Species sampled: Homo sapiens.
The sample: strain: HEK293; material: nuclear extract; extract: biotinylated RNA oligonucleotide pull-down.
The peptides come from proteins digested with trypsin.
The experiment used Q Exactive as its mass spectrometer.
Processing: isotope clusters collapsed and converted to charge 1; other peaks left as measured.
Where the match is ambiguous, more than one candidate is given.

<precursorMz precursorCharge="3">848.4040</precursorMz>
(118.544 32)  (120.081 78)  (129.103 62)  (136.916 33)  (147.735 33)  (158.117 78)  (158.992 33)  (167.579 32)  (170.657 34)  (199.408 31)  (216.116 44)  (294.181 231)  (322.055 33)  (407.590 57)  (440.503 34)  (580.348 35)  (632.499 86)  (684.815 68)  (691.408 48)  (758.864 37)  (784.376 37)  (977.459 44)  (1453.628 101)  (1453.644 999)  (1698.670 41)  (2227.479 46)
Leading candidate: VADGM(ox)VFGALLPC(cam)EEC(cam)SGQLVFK
Probability correct: 0.60
Measured neutral mass: 2542.190 Da
Ion assignments:
| m/z | ion |
|---|---|
| 294.18 | y2 +FK |
| 691.41 | y6 |
| 1453.64 | y12 |
| 977.46 | b10 |
| 129.10 | y1-H2O |
| 120.08 | F immonium |